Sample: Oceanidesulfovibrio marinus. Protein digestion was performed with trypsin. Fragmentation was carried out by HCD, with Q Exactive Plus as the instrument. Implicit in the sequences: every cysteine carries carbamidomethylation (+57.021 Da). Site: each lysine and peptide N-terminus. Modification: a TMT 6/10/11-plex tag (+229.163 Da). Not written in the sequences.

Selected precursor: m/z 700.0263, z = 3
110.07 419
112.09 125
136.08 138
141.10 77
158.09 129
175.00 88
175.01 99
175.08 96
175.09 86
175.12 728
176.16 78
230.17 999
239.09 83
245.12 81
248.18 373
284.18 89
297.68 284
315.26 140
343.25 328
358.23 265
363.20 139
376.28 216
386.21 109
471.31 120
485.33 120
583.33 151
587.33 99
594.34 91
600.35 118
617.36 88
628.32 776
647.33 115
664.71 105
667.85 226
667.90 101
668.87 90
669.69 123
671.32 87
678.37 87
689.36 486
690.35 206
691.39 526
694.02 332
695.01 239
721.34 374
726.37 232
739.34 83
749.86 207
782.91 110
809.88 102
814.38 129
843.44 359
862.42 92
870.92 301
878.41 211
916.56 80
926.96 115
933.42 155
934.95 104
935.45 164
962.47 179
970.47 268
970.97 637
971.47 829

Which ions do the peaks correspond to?
imm. H = 110.07; imm. R-17 = 112.09; y1-17 = 158.09; y1 = 175.12; cleaved tag = 230.17; y2-17 = 245.12; b3(2+) = 297.68; a1 = 315.26; b1 = 343.25; b4(2+) = 363.20; b8(2+) = 583.33; b10(2+) = 689.36; parent-18(3+) = 694.02; y5 = 721.34; y13(2+) = 809.88; b12(2+) = 862.42; y14(2+) = 878.41; y7 = 933.42; b14(2+) = 962.47

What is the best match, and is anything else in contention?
{"IHNMVANRPDWCISR": "very strong, 99%"}

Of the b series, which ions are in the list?
b1, b3, b4, b8, b10, b12 and b14.

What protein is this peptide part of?
Isoleucine--tRNA ligase (ileS, A0A6P1ZMJ1), residues 455 to 469.

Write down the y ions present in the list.
y1, y5, y7, y13 and y14.